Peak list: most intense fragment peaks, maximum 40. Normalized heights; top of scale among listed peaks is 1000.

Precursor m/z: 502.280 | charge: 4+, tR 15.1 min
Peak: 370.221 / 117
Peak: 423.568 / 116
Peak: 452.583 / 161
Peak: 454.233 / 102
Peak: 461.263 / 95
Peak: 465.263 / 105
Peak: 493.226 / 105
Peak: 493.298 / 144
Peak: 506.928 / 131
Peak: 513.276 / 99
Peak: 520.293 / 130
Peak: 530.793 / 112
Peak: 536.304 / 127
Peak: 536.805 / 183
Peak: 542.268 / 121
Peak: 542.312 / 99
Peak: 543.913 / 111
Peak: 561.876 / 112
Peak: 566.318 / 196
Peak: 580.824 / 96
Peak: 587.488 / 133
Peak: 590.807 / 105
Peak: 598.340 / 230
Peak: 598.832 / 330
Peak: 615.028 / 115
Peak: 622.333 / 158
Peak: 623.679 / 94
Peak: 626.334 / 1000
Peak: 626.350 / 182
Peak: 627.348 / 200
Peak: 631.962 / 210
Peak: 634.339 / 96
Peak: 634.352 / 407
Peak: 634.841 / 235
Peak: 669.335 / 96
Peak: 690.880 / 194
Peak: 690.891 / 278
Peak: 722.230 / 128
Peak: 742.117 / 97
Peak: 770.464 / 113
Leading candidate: VRGGGAQLALEMAAGRRRH - tentative, 60%
Neutral mass: 2005.091 Da
Matched peaks: 626.334 (b7); 598.832 (y10(2+)); 690.891 (y12(2+)); 598.340 (a7); 370.221 (b4); 634.339 (y11(2+))

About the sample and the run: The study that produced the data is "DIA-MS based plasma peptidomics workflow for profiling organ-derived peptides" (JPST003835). The material is from Mus musculus. Conditions of this sample: material: liver; extract: endogenous peptide extract. The peptides were analyzed without enzymatic digestion. Instrument of acquisition: timsTOF HT.